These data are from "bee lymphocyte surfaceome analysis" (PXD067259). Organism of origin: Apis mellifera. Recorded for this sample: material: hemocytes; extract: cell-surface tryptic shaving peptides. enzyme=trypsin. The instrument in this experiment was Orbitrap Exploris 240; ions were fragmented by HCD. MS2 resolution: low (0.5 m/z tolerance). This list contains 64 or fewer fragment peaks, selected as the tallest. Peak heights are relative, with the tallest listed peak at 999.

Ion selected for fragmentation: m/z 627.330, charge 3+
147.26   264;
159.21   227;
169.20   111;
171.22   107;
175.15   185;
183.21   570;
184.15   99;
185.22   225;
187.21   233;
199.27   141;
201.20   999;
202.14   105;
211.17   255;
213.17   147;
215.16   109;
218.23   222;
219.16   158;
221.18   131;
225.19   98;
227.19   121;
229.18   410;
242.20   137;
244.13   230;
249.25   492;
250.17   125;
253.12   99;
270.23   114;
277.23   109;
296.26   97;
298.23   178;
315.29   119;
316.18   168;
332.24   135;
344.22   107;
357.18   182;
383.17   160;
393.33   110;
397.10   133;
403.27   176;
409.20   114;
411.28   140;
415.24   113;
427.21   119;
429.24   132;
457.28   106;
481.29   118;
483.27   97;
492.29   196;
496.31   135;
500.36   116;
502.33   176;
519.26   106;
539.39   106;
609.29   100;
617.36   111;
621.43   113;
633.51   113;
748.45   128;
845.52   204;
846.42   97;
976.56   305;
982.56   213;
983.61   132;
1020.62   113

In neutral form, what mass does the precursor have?
The expression (m/z − 1.00728) × 3 evaluates to 1878.968 Da.

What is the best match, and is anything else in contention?
EVIQDVTLHDLDVANAK
How sure: confident

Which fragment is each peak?
y1	147.26
a2	201.20
b2-H2O	211.17
y2	218.23
b2	229.18
y3	332.24
y4	403.27
y5	502.33
y6	617.36
precursor-H2O+++	621.43
y8	845.52
y8 iso1	846.42
y9	982.56
y9 iso1	983.61

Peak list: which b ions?
b2.

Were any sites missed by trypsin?
Zero missed sites.

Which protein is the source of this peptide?
RuvB-like helicase (409544, A0A7M7R5E0), residues 233 to 249.

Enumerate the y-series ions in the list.
y1, y2, y3, y4, y5, y6, y8 and y9.